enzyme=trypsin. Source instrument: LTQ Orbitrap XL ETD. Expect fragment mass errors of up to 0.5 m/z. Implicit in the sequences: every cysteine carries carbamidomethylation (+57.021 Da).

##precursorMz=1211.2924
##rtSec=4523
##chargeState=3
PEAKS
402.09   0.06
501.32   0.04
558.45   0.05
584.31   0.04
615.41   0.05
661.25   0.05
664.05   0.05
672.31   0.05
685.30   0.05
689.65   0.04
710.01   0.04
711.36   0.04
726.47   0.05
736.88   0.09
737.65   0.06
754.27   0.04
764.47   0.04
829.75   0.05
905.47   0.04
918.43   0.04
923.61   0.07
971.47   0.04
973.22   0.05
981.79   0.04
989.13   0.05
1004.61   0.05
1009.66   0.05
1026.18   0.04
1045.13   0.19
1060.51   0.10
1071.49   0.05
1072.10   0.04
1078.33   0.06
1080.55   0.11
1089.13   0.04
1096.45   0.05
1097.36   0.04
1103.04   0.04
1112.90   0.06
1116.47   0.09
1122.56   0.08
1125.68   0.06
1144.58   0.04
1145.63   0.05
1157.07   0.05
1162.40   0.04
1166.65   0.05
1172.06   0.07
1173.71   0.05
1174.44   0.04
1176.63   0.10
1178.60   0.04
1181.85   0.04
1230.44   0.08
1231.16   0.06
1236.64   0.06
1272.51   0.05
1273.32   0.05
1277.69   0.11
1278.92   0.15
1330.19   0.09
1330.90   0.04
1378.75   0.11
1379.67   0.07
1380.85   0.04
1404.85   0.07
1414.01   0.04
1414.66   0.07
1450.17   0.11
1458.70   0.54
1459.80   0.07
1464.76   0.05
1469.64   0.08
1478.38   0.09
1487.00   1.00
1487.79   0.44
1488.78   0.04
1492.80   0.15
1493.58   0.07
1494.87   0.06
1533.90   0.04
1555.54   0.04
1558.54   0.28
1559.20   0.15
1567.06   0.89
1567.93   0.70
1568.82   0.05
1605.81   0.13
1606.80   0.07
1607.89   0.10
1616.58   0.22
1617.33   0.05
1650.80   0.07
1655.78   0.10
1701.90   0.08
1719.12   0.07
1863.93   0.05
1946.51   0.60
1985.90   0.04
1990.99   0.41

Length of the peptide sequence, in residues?
Residues: 34.

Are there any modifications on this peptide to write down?
No modification to report.

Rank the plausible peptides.
* VGMLVCGPCTVVQAALGEALLNTPQEHLDQIVAK (prob. 0.99)

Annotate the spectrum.
- 558.45: y5+
- 736.88: b14++
- 905.47: y8-H2O+
- 923.61: y8+
- 1045.13: y19++ or y29+++
- 1080.55: y20++
- 1116.47: y21++
- 1174.44: b11+
- 1277.69: y11+
- 1278.92: y24++
- 1330.19: y25++
- 1378.75: y12+
- 1379.67: y12+ 13C
- 1458.70: y27++
- 1487.00: y28++
- 1492.80: y13+
- 1567.06: y29++
- 1605.81: y14+
- 1606.80: y14+ 13C
- 1616.58: y30++
- 1701.90: y15-NH3+
- 1719.12: y15+